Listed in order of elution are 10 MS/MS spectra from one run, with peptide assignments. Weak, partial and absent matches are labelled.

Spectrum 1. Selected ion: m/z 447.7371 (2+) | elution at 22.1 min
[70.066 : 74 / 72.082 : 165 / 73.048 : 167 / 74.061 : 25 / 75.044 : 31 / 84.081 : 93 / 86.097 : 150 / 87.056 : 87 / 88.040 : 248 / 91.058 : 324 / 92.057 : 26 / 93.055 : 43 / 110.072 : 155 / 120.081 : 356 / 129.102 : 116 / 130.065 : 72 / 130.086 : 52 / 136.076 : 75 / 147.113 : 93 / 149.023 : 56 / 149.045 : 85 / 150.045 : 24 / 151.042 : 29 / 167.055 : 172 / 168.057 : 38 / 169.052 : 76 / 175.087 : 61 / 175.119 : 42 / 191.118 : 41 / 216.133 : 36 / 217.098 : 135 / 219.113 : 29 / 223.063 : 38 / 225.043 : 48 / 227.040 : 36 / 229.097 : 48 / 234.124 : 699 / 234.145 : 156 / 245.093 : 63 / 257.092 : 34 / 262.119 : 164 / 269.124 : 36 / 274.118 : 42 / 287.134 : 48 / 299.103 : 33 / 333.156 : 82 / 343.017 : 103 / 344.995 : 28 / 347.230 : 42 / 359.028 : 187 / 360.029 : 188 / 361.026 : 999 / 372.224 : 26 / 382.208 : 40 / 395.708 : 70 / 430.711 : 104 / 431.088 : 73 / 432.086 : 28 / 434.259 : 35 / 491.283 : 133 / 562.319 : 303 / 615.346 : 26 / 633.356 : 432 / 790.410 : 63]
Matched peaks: {"147.113": "y1", "234.145": "y2", "347.230": "y3", "434.259": "y4", "491.283": "y5", "562.319": "y6", "633.356": "y7", "262.119": "b2", "333.156": "b3", "129.102": "y1-H2O", "130.086": "y1-NH3", "216.133": "y2-H2O", "615.346": "y7-H2O", "245.093": "b2-NH3", "87.056": "a1", "234.124": "a2", "287.134": "AAGS internal", "84.081": "immonium K-NH3", "86.097": "immonium L/I", "120.081": "immonium F"}
Hits: {"NFAAGSISK": "likely, 80%", "NFAAGSLSK": "long shot, 20%"}

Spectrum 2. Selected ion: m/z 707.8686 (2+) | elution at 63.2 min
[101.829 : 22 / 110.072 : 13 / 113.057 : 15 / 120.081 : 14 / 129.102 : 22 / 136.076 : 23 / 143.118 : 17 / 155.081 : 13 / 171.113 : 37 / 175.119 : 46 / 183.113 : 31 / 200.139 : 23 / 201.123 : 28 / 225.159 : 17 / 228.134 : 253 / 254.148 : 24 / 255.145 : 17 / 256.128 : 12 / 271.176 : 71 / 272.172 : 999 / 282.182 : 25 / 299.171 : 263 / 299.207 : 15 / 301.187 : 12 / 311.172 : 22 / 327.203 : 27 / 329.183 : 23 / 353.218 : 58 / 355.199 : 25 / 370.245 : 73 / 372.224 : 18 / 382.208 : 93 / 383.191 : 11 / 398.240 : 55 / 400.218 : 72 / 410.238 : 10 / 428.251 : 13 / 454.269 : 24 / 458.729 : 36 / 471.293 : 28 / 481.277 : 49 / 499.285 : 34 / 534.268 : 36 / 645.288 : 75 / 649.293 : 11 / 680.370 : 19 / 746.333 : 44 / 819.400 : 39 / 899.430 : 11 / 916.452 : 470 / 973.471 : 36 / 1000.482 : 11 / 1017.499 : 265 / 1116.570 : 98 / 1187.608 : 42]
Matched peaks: {"175.119": "y1", "272.172": "y2", "534.268": "y4", "649.293": "y5", "819.400": "y7", "916.452": "y8", "458.729": "y8++", "1017.499": "y9", "1116.570": "y10", "1187.608": "y11", "228.134": "b3", "299.171": "b4", "398.240": "b5", "499.285": "b6", "255.145": "y2-NH3", "899.430": "y8-NH3", "1000.482": "y9-NH3", "481.277": "b6-H2O", "200.139": "a3", "271.176": "a4", "370.245": "a5", "471.293": "a6", "143.118": "VA-CO internal", "155.081": "PG internal", "171.113": "VA internal", "183.113": "VT-H2O internal", "201.123": "VT internal", "256.128": "TPG internal", "327.203": "GVAV internal", "355.199": "VTPG internal", "383.191": "PGLD internal", "645.288": "PGLDFD internal", "120.081": "immonium F"}
Hits: {"AGVAVTPGLDFDPR": "near certain, 99%"}
Bond coverage: 9 of 13
Order not shown by the fragments: A1-V3, G8-L9, F11-D12

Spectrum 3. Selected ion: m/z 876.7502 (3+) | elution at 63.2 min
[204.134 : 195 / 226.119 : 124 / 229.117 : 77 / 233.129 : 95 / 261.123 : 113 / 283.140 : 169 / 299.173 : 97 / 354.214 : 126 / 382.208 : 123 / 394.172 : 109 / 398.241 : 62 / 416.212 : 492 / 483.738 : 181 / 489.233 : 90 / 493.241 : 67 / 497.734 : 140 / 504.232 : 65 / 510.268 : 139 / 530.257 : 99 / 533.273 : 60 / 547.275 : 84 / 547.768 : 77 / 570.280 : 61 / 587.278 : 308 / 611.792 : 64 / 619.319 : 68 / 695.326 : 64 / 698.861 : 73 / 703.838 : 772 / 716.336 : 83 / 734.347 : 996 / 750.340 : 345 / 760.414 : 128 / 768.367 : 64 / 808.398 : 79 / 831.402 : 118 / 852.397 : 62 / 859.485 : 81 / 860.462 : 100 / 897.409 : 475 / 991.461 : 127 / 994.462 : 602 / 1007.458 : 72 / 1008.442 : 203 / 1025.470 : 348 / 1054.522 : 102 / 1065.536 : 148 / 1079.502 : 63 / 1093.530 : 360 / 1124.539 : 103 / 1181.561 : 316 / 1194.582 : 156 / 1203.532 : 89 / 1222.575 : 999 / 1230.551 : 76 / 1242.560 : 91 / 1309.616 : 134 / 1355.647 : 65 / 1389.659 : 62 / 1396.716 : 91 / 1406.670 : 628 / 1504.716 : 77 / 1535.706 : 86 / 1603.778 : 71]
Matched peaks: {"204.134": "y2", "416.212": "y4", "530.257": "y5", "587.278": "y6", "750.340": "y7", "897.409": "y8", "1025.470": "y9", "1124.539": "y10", "1181.561": "y11", "1309.616": "y13", "1406.670": "y14", "703.838": "y14++", "1535.706": "y15", "768.367": "y15++", "619.319": "b5", "734.347": "b6", "831.402": "b7", "994.462": "b8", "497.734": "b8++", "1093.530": "b9", "547.275": "b9++", "1222.575": "b10", "611.792": "b10++", "1504.716": "b14", "1603.778": "b15", "1007.458": "y9-H2O", "1008.442": "y9-NH3", "504.232": "y9-H2O++", "695.326": "y14-NH3++", "716.336": "b6-H2O", "1065.536": "a9", "1194.582": "a10", "226.119": "PGA internal", "229.117": "LD internal", "233.129": "PY-CO internal", "261.123": "PY internal", "283.140": "PGAG internal", "382.208": "PGAGV internal", "489.233": "LDPY internal", "510.268": "PGAGVQ internal"}
Hits: {"YREGLDPYVEPGAGVQFYGNPDGK": "near certain, 99%"}
Bond coverage: 16 of 23
Order not shown by the fragments: Y1-L5, G12-A13, P21-D22, G23-K24

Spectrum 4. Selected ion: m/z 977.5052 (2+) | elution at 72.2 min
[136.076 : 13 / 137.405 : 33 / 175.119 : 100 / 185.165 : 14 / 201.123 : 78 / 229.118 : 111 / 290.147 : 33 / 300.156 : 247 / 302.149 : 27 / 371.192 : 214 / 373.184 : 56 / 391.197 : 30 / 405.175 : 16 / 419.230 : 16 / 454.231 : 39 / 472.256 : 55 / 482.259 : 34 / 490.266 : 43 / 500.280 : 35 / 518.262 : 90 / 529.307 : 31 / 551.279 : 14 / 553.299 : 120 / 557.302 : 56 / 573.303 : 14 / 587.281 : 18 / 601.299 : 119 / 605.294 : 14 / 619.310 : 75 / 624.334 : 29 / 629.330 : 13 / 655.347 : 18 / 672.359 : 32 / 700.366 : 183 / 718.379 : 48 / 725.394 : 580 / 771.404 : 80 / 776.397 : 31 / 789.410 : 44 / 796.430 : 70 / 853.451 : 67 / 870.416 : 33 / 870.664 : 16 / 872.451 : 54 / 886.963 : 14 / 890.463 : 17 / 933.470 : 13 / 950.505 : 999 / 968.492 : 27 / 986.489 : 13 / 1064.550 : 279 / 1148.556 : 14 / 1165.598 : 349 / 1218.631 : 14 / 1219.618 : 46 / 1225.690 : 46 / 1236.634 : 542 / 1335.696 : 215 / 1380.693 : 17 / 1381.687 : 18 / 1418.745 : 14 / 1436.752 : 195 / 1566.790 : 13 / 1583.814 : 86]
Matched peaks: {"175.119": "y1", "290.147": "y2", "500.280": "y4", "557.302": "y5", "725.394": "y7", "796.430": "y8", "853.451": "y9", "950.505": "y10", "1064.550": "y11", "1165.598": "y12", "1236.634": "y13", "1335.696": "y14", "1436.752": "y15", "1583.814": "y16", "229.118": "b2", "300.156": "b3", "371.192": "b4", "518.262": "b5", "619.310": "b6", "718.379": "b7", "789.410": "b8", "890.463": "b9", "933.470": "y10-NH3", "1218.631": "y13-H2O", "1219.618": "y13-NH3", "1418.745": "y15-H2O", "1566.790": "y16-NH3", "601.299": "b6-H2O", "700.366": "b7-H2O", "771.404": "b8-H2O", "872.451": "b9-H2O", "986.489": "b10-H2O", "1380.693": "b15-NH3", "201.123": "a2", "490.266": "a5", "968.492": "prec-H2O++", "391.197": "AAFT internal", "419.230": "AFTV internal", "551.279": "PAGPLD internal", "1381.687": "b15-NH3 iso1"}
Hits: {"DIAAFTVATNPGAPAGPLDR": "near certain, 99%"}
Bond coverage: 16 of 19
Order not shown by the fragments: D1-I2, P14-A15, P17-L18

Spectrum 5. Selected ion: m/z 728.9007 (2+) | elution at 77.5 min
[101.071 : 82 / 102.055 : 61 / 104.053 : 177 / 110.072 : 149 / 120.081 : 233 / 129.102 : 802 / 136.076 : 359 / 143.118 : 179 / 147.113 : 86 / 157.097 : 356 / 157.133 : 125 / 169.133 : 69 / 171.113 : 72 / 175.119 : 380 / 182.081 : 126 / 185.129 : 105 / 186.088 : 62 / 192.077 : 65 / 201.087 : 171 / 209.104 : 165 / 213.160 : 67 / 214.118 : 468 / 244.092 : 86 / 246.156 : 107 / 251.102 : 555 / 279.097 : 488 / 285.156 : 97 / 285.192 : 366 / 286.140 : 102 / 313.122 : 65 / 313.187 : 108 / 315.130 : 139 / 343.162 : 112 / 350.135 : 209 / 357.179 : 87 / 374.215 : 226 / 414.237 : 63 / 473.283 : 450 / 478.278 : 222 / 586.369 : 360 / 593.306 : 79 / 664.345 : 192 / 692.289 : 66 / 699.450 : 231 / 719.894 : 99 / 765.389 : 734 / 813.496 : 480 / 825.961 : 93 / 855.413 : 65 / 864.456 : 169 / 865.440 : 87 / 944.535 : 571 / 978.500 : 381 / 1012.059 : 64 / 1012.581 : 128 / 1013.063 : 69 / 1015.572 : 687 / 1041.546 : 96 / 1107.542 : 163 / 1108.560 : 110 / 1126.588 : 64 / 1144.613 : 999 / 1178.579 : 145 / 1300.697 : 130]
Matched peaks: {"175.119": "y1", "246.156": "y2", "374.215": "y3", "473.283": "y4", "586.369": "y5", "699.450": "y6", "813.496": "y7", "944.535": "y8", "1015.572": "y9", "1144.613": "y10", "1300.697": "y12", "157.097": "b2", "214.118": "b3", "313.187": "b4", "129.102": "a2", "285.192": "a4", "719.894": "prec-H2O++", "201.087": "EA internal", "213.160": "IV internal", "286.140": "GVE internal", "357.179": "GVEA internal", "101.071": "immonium Q", "102.055": "immonium E", "104.053": "immonium M"}
Hits: {"GVGVEAMNLIVQAR": "near certain, 99%"}
Bond coverage: 12 of 13
Order not shown by the fragments: G1-V2
Apparently also in the isolation window: DYAENVTADFGVR, 2+, precursor 728.84. Ions: b2 279.097, b3 350.135, y4 478.278, y5 593.306, y6 664.345, b6 692.289, y7 765.389, y8 864.456, y9 978.500, y10 1107.542, y11 1178.579

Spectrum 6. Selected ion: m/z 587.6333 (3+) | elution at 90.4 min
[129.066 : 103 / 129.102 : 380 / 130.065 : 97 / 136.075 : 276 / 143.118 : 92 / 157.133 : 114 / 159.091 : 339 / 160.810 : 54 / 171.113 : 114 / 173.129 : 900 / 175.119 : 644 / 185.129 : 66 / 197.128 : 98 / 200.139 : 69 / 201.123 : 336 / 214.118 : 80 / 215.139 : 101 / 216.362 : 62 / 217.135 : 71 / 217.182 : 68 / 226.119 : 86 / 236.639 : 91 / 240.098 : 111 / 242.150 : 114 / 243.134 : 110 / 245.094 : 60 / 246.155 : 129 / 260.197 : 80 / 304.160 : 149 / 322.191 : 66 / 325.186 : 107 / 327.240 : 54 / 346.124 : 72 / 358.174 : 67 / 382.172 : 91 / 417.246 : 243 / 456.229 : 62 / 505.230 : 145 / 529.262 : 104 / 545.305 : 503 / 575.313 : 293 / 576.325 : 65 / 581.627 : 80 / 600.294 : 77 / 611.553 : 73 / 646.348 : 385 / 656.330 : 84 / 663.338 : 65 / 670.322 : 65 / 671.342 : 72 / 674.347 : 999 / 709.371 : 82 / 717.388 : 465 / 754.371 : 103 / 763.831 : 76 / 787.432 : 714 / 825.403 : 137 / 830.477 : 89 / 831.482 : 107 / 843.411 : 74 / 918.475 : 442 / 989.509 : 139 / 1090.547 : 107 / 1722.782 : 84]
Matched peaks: {"175.119": "y1", "304.160": "y2", "417.246": "y3", "545.305": "y4", "674.347": "y5", "787.432": "y6", "918.475": "y7", "989.509": "y8", "1090.547": "y9", "201.123": "b2", "529.262": "b5", "600.294": "b6", "671.342": "b7", "656.330": "y5-H2O", "754.371": "b8-H2O", "825.403": "b9-H2O", "173.129": "a2", "581.627": "prec-H2O+++", "214.118": "AAA internal", "215.139": "IE-CO internal", "242.150": "QI internal", "243.134": "IE internal"}
Hits: {"SIEQAAATAMLEQIER": "near certain, 99%"}
Bond coverage: 12 of 15
Order not shown by the fragments: S1-I2, E3-A5

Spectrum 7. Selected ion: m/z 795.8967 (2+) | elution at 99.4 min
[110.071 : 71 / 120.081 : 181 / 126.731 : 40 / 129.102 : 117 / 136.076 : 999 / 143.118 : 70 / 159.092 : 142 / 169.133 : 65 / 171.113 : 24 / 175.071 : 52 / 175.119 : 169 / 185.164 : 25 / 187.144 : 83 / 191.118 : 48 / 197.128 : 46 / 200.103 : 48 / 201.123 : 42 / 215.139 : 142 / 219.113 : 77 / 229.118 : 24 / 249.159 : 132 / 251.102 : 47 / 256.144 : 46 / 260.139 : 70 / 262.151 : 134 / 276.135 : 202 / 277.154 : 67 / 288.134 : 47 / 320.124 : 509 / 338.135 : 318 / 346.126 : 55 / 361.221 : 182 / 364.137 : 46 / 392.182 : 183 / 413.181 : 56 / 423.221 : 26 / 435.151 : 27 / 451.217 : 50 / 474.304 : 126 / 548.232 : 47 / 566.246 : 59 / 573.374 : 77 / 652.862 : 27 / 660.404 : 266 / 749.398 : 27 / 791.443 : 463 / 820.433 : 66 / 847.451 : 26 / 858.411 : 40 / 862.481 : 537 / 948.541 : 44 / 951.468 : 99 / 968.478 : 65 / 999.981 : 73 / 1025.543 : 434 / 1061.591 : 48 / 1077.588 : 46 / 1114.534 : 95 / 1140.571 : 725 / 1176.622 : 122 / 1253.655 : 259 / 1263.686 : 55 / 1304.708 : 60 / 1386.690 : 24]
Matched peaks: {"175.119": "y1", "262.151": "y2", "361.221": "y3", "474.304": "y4", "573.374": "y5", "660.404": "y6", "791.443": "y7", "862.481": "y8", "1025.543": "y9", "1140.571": "y10", "1253.655": "y11", "175.071": "b2", "338.135": "b3", "451.217": "b4", "566.246": "b5", "320.124": "b3-H2O", "548.232": "b5-H2O", "423.221": "a4", "201.123": "LD-CO internal", "229.118": "LD internal", "249.159": "YL-CO internal", "251.102": "SY internal", "277.154": "YL internal", "392.182": "YLD internal", "136.076": "immonium Y"}
Hits: {"SSYLDYAMSVIVSR": "near certain, 99%"}
Bond coverage: 12 of 13
Order not shown by the fragments: none

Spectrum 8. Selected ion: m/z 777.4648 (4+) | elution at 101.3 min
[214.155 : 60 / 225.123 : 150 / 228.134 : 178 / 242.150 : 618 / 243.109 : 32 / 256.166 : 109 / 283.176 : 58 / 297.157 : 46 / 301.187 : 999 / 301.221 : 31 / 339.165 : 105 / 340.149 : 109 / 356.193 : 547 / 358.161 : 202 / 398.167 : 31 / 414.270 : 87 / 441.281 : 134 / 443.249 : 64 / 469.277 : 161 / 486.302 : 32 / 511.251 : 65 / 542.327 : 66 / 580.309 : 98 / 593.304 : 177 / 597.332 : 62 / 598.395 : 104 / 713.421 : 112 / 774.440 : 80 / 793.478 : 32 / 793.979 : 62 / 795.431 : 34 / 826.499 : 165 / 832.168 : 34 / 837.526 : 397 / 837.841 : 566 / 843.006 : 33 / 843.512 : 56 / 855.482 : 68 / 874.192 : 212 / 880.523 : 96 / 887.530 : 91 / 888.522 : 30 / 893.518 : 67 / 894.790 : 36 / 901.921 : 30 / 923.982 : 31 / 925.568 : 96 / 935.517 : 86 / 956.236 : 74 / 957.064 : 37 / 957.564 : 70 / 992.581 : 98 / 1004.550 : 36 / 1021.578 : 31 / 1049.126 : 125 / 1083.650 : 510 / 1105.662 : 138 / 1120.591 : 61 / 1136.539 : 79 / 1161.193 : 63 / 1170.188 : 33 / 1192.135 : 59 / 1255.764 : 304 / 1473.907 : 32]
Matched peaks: {"301.187": "y3", "414.270": "y4", "598.395": "y6", "713.421": "y7", "826.499": "y8", "925.568": "y9", "1255.764": "y24++", "242.150": "b2", "356.193": "b3", "469.277": "b4", "597.332": "b5", "283.176": "y3-H2O", "1170.188": "y22-NH3++", "225.123": "b2-NH3", "339.165": "b3-NH3", "580.309": "b5-NH3", "214.155": "a2", "441.281": "a4", "228.134": "NI internal", "243.109": "QN internal", "398.167": "QPGD internal", "511.251": "PGDQI internal"}
Hits: {"LQNIQPGDQIILRPKPVGTLVLDALLPGK": "very likely, 90%"}
Bond coverage: 10 of 28
Order not shown by the fragments: L1-Q2, P6-L20, A24-L25, P27-K29

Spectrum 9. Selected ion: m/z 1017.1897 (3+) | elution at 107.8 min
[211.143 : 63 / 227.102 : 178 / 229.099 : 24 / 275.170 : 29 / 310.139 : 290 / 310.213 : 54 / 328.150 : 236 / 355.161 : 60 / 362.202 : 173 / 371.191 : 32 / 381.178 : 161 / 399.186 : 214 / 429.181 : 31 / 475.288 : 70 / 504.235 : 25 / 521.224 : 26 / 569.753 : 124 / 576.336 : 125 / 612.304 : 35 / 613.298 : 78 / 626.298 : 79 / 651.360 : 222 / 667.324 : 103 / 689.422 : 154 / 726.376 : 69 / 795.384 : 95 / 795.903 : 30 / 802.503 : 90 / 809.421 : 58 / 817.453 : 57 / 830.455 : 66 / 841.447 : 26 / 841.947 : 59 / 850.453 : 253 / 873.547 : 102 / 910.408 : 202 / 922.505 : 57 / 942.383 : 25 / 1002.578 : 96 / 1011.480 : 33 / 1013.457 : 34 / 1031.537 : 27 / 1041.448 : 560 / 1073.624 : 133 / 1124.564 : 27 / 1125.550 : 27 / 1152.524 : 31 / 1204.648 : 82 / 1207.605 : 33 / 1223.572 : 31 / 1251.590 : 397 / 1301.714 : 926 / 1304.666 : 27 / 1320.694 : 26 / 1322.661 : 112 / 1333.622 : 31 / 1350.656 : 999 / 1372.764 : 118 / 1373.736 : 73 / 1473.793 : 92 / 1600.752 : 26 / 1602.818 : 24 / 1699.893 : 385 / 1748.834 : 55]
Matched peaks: {"275.170": "y2", "362.202": "y3", "475.288": "y4", "576.336": "y5", "689.422": "y6", "802.503": "y7", "873.547": "y8", "1002.578": "y9", "1073.624": "y10", "1204.648": "y11", "1301.714": "y12", "651.360": "y12++", "1372.764": "y13", "1473.793": "y14", "1602.818": "y15", "1699.893": "y16", "850.453": "y16++", "667.324": "b6", "795.384": "b7", "910.408": "b8", "1041.448": "b9", "521.224": "b9++", "569.753": "b10++", "1251.590": "b11", "626.298": "b11++", "1350.656": "b12", "1748.834": "b16", "841.447": "y16-H2O++", "841.947": "y16-NH3++", "1333.622": "b12-NH3", "1013.457": "a9", "1322.661": "a12", "211.143": "PL internal", "227.102": "PE internal", "229.099": "MP internal", "310.139": "PET-H2O internal", "310.213": "PLV internal", "328.150": "PET internal", "399.186": "PETA internal", "429.181": "PMAE internal", "613.298": "PMAEAL internal"}
Hits: {"VADLMHQDMPLVPETAPMAEALLTISQK": "very likely, 90%"}
Bond coverage: 21 of 27
Order not shown by the fragments: V1-H6, Q27-K28

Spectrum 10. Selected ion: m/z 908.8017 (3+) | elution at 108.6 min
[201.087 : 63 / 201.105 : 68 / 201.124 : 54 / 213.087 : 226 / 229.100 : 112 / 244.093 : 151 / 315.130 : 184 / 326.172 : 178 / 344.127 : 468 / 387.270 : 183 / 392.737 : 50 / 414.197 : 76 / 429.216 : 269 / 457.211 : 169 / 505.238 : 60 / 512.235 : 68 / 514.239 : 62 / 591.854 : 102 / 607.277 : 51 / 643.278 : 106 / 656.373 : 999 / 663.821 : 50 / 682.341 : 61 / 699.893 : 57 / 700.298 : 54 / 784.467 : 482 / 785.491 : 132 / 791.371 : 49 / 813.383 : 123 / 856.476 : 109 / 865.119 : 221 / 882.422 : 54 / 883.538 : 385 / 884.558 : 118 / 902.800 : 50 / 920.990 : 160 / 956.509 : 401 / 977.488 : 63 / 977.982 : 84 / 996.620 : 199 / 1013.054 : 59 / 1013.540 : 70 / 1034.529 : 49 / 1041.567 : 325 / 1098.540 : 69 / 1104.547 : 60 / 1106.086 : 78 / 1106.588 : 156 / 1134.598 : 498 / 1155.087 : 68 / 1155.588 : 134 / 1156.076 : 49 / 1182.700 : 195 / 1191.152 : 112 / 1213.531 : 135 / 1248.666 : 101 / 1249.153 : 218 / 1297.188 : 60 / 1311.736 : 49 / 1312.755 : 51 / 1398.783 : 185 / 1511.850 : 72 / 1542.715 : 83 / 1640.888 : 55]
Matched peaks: {"387.270": "y3", "656.373": "y6", "784.467": "y7", "392.737": "y7++", "883.538": "y8", "996.620": "y9", "1182.700": "y10", "591.854": "y10++", "1311.736": "y11", "1398.783": "y12", "699.893": "y12++", "1511.850": "y13", "1640.888": "y14", "856.476": "y15++", "920.990": "y16++", "956.509": "y17++", "1013.054": "y18++", "1041.567": "y19++", "1106.086": "y20++", "1134.598": "y21++", "1191.152": "y22++", "1248.666": "y23++", "1297.188": "y24++", "865.119": "y24+++", "229.100": "b2", "344.127": "b3", "457.211": "b4", "514.239": "b5", "643.278": "b6", "700.298": "b7", "813.383": "b8", "1213.531": "b12", "1542.715": "b15", "201.105": "a2", "429.216": "a4", "902.800": "prec-H2O+++", "201.087": "AE internal", "201.124": "IS internal", "213.087": "PD internal", "244.093": "GEG internal", "326.172": "PDI internal", "512.235": "PDIGE internal", "1106.588": "y20++ iso1"}
Hits: {"MPDIGEGIAEAEISEWLVKPGDVLR": "near certain, 99%"}
Bond coverage: 20 of 24
Order not shown by the fragments: P20-D22, V23-R25

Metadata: This sample is of Paracoccus denitrificans SD1 origin. Conditions of this sample: material: cells. Enzyme: trypsin. The instrument in this experiment was Orbitrap Exploris 480; ions were fragmented by HCD.